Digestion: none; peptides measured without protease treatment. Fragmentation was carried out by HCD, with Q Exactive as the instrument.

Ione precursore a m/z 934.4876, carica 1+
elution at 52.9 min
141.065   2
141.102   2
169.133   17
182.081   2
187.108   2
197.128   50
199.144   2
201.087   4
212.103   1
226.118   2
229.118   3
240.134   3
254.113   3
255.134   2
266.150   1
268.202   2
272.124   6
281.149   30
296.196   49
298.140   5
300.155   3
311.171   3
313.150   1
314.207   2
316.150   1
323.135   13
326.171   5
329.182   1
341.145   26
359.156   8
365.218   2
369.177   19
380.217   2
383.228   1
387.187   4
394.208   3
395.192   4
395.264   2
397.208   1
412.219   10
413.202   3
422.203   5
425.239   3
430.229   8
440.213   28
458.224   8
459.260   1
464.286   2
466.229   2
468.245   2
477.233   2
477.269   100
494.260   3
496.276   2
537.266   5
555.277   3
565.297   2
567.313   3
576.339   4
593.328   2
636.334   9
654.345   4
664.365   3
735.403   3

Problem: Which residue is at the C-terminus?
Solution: Tyrosine (Y)

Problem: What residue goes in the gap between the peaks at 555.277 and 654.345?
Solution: Measured gap 99.068 versus residue mass 99.068: a match to valine (V).

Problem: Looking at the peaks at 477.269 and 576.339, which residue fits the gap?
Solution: The difference is 99.070, which corresponds to valine (V), residue mass 99.068.

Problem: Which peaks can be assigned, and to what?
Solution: 182.081 (y1); 281.149 (y2); 380.217 (y3); 477.269 (y4); 576.339 (y5); 201.087 (b2); 272.124 (b3); 359.156 (b4); 458.224 (b5); 555.277 (b6); 654.345 (b7); 459.260 (y4-H2O); 341.145 (b4-H2O); 440.213 (b5-H2O); 537.266 (b6-H2O); 636.334 (b7-H2O); 735.403 (b8-H2O); 430.229 (a5); 169.133 (internal VP-CO); 187.108 (internal SV); 197.128 (internal VP); 199.144 (internal VV); 296.196 (internal VPV); 329.182 (internal AASV); 383.228 (internal SVPV); 395.264 (internal VPVV)

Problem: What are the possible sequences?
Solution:
1. EAASVPVVY (prob. 99%)

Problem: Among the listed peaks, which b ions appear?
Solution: b2, b3, b4, b5, b6 and b7.

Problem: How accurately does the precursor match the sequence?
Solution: The error is -0.5 ppm, given a calculated m/z of 934.4880.

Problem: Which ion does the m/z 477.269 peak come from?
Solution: Peak m/z 477.269 -> y4: the last 4 residues (PVVY), charge 1+.

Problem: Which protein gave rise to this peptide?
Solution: Fatty acid synthase (FASN, P49327), residues 1644 to 1652.